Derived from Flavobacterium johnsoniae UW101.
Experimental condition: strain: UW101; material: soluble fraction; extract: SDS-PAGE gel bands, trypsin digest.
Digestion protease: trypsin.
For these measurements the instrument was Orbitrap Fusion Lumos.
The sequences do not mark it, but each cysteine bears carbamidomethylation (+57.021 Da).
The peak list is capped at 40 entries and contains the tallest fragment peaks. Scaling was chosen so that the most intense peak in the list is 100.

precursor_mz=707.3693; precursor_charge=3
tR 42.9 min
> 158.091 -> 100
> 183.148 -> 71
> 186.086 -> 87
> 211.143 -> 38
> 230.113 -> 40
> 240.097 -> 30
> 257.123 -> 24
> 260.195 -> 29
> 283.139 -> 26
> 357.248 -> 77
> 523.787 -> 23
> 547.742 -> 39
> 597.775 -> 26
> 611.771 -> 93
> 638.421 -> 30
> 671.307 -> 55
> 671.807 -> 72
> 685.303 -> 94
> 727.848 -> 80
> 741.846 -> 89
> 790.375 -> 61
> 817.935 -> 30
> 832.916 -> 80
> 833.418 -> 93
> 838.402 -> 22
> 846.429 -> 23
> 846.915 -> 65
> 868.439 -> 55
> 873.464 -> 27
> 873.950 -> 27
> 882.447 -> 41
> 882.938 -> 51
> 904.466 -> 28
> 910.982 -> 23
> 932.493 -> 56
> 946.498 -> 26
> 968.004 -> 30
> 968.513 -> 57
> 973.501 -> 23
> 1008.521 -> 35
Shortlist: {"NAATQIVQTEQFLPLAPLK + a calcium ion in place of two protons (+37.947 Da) (site open)": "low"}
Neutral mass: 2119.086 Da
Fragment annotation: 158.091: a2, 186.086: b2, 240.097: b3-NH3, 257.123: b3, 260.195: y2, 357.248: y3, 638.421: y6, 817.935: y14^2+, 873.464: y15-NH3^2+, 932.493: y16^2+, 968.004: y17^2+, 968.513: y17^2+ M+1